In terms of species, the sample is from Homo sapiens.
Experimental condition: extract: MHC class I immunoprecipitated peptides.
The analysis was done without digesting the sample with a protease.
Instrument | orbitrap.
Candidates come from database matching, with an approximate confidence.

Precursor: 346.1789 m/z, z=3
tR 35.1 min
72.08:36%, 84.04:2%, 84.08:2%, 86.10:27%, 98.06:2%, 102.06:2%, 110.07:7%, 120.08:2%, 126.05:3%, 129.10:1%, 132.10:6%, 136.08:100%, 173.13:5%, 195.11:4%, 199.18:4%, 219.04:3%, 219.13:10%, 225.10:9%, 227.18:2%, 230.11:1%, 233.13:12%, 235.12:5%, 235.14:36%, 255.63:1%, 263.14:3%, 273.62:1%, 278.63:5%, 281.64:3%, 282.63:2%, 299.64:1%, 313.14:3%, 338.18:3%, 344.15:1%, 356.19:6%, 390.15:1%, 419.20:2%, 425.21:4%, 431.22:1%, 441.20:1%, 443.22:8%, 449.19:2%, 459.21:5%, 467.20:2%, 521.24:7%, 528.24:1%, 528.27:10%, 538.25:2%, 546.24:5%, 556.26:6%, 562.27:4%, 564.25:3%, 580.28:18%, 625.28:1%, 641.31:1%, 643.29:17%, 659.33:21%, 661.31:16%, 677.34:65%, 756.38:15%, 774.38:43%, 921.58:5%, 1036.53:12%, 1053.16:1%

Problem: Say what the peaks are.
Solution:
mz,ion
132.10,y(1) +I
219.13,y(2) +S
356.19,y(3) +H
443.22,y(4) +S
580.28,y(5) +H
677.34,y(6) +P
774.38,y(7) +P
263.14,b(2) +VY
338.18,y(3)-H2O
425.21,y(4)-H2O
562.27,y(5)-H2O
281.64,y(5)-H2O++
659.33,y(6)-H2O
756.38,y(7)-H2O
235.14,a(2)
195.11,internal PP
225.10,internal HS
235.12,internal PH
419.20,internal PPHS
449.19,internal HSHS
459.21,internal PHSH
546.24,internal PHSHS
556.26,internal PPHSH
643.29,internal PPHSHS
72.08,imm(V)
86.10,imm(L/I)
110.07,imm(H)
136.08,imm(Y)

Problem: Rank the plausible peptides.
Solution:
1. VYPPHSHSI (0.99)